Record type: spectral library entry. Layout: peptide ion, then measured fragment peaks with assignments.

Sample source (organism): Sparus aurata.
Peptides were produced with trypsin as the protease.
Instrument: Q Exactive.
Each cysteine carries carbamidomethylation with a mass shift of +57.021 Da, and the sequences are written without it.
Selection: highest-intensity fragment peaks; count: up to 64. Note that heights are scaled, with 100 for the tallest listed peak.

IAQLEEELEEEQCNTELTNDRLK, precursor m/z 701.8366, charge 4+
195.075 (15.5) 197.128 (26.8) [internal LT-H2O] 200.102 (23.4) [internal AQ] 201.123 (19.6) 211.107 (16.7) 213.087 (25.9) [internal TE-H2O]
215.138 (52.9) [internal LT] 228.134 (30.1) 231.097 (25.8) [internal TE] 240.097 (24.1) [internal EQ-H2O] 241.081 (60.1) [internal EE-H2O] 242.149 (17.8) [internal QL]
243.133 (59.7) [internal LE] 258.108 (18.2) [internal EQ] 259.092 (63.7) [internal EE] 275.080 (14.0) [internal CN] 288.202 (17.0) 313.186 (72.5) [b3]
337.121 (14.0) 354.165 (26.8) [internal LEE-H2O] 370.123 (15.2) [internal EEE-H2O] 372.175 (30.3) [internal LEE] 388.133 (20.1) [internal EEE] 416.296 (38.7) [y3]
426.271 (20.4) [b4] 442.230 (18.2) [internal AQLE] 483.206 (20.7) 501.217 (18.6) [internal LEEE] 529.345 (15.6) 555.312 (25.8) [b5]
602.317 (30.0) [y10²⁺] 637.332 (64.6) 645.365 (33.3) [y5] 657.401 (20.0) 673.821 (19.6) [y11-NH3²⁺] 682.334 (62.5) [y11²⁺]
684.352 (43.2) [b6] 737.358 (36.7) [y12-H2O²⁺] 737.851 (78.7) [y12-NH3²⁺] 746.361 (26.0) [y12²⁺] 746.418 (68.4) [y6] 746.864 (34.9) [y12²⁺ 13C]
795.389 (14.1) [b7-H2O] 801.880 (48.6) [y13-H2O²⁺] 810.881 (50.9) [y13²⁺] 813.396 (75.0) [b7] 857.397 (16.4) 859.497 (54.5) [y7]
866.398 (44.5) [y14-H2O²⁺] 875.404 (100.0) [y14²⁺] 921.915 (16.8) 922.410 (32.0) 926.481 (23.4) [b8] 930.919 (43.2) [y15-H2O²⁺]
939.925 (66.7) [y15²⁺] 954.570 (40.7) 988.540 (38.9) [y8] 996.468 (15.2) [y16²⁺] 996.969 (26.2) [y16²⁺ 13C] 1055.527 (14.5) [b9]
1059.596 (58.8) 1089.588 (36.5) [y9] 1203.636 (25.7) [y10] 1363.657 (29.8) [y11]
Confidence: 99%